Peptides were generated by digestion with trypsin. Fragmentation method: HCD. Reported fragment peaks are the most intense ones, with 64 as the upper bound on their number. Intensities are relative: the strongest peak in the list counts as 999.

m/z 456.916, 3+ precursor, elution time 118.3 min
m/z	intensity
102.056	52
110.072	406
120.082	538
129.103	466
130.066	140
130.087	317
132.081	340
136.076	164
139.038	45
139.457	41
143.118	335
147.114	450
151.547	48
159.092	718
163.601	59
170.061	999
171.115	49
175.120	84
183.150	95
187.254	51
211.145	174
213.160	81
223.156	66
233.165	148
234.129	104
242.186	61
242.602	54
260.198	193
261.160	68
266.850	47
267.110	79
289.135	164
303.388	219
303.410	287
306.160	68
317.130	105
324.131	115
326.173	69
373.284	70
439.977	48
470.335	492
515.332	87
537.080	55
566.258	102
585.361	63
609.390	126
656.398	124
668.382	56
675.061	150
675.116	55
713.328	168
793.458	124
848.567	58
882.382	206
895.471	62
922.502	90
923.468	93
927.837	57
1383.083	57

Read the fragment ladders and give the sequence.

The precursor is at m/z 456.916, its charge is 3+, and its neutral mass is 1367.726 Da.

y fragments, read from the C-terminus, starting with one water and one proton (19.018):
y1 147.114: +128.096 = K
y2 260.198: +113.084 = L/I
y3 373.284: +113.086 = L/I
y4 470.335: +97.051 = P
y5 585.361: +115.026 = D
y6 656.398: +71.037 = A
y7 793.458: +137.060 = H
y8 922.502: +129.044 = E
Gap from the last y ion to MH+: 446.23 = an unresolved gap

Together the steps give (446.23 Da)EHADPLLK, with each open stretch written as its mass. L = Leu or Ile.

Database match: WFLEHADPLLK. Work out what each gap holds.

WFL accounts for the 446.23 gap (calc. 446.232).
Peptide mass: 1367.724 Da (calculated).

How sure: very strong
Fragment ions: 159.092 = imm. W; 120.082 = imm. F; 470.335 = y4; 129.103 = y1-H2O; 147.114 = y1; 110.072 = imm. H; 130.087 = y1-NH3; 260.198 = y2; 656.398 = y6; 793.458 = y7; 324.131 = int(HAD); 922.502 = y8; 373.284 = y3; 326.173 = int(DPL); 306.160 = a2; 585.361 = y5; 242.186 = y2-H2O; 102.056 = imm. E